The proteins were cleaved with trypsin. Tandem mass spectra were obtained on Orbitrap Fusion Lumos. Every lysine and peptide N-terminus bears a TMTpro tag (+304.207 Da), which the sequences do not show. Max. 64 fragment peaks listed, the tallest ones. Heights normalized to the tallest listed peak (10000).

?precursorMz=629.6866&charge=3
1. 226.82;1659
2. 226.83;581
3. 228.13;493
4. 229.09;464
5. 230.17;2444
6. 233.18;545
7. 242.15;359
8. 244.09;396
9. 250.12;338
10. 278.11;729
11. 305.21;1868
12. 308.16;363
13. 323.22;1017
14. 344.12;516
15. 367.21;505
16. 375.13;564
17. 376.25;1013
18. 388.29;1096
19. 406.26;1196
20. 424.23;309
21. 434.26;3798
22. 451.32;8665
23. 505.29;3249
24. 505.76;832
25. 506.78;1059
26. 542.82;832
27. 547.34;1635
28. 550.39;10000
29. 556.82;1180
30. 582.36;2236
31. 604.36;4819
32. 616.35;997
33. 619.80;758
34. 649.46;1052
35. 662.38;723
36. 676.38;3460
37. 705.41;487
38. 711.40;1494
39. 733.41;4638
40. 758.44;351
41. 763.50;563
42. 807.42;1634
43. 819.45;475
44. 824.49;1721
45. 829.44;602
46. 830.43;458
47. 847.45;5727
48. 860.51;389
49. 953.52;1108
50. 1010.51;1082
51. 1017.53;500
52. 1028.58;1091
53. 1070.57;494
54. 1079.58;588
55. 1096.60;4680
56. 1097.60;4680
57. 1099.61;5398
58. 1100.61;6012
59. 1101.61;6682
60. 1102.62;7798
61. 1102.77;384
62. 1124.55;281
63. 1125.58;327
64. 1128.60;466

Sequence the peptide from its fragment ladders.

The precursor m/z of 629.6866 at charge 3+ translates to a neutral mass of 1886.038 Da.

With water plus a proton (19.018) as the starting point, the y ladder from the C-terminus reads:
y1 451.32: +432.30 = K(+304.21)
y2 550.39: +99.07 = V
y3 649.46: +99.07 = V
y4 763.50: +114.04 = N
Gap between the last y ion and the whole peptide (MH+): 1123.55 = a gap, left open

b series | from N-terminus | start H+ (1.007):
b1 376.25: +375.24 = A with the terminal +304.21
b2 505.29: +129.04 = E
b3 604.36: +99.07 = V
b4 733.41: +129.05 = E
b5 847.45: +114.04 = N
b6 1010.51: +163.06 = Y
b7 1124.55: +114.04 = N

For the matched peptide, AEVENYNNVVK, the calculated mass is 1886.039 Da.

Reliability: high
Identified fragments: 550.39 [y(2)], 451.32 [y(1)], 847.45 [b(5)], 604.36 [b(3)], 733.41 [b(4)], 505.29 [b(2)], 305.21 [tag ion], 1010.51 [b(6)], 649.46 [y(3)], 376.25 [b(1)], 829.44 [b(5)-H2O], 763.50 [y(4)], 705.41 [a(4)], 819.45 [a(5)], 830.43 [b(5)-NH3], 860.51 [y(5)-NH3], 1124.55 [b(7)]